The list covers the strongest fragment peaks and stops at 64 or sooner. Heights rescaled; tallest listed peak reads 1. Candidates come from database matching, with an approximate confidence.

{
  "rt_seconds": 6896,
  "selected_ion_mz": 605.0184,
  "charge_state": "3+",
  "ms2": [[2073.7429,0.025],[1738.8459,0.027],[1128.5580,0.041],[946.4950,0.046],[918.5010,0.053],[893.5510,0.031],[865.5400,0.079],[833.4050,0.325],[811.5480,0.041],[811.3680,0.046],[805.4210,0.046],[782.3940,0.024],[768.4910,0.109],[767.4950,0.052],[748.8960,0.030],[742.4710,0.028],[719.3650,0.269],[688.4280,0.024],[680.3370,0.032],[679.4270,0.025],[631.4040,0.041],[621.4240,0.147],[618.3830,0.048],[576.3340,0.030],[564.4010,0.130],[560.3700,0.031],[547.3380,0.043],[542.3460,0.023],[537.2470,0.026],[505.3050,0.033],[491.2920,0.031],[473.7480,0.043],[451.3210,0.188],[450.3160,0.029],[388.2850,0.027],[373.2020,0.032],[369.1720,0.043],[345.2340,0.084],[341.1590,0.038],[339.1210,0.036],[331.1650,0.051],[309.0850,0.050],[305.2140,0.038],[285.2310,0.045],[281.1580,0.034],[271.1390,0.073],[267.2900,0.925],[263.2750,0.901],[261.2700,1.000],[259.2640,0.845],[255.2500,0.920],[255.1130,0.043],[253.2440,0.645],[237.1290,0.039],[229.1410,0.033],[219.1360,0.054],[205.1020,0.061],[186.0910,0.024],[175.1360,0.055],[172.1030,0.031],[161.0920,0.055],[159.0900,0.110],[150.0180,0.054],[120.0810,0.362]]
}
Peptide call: [+304.2071]-QGNDNLVFGIK[+304.2071]
Estimated confidence: 99%
PTMs: a TMTpro tag on the N-terminus and a TMTpro tag on K11
Monoisotopic mass: 1812.0391 Da
Precursor error: -3.1 ppm
Intensity explained: 18%
Bonds covered: 7 of 10
Marked peaks:
451.3210: y1
564.4010: y2
621.4240: y3
768.4910: y4
719.3650: b4
833.4050: b5
946.4950: b6
576.3340: a3
120.0810: imm F
305.2140: tag ion

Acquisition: The sample material stems from Cricetulus griseus. The sample: run type: fraction series; strain: CHO-K1 GS; material: cells; extract: tryptic peptides, high pH reversed-phase fraction; fraction: fraction 3. Enzyme used for proteolysis: trypsin. Instrument used: timsTOF Pro.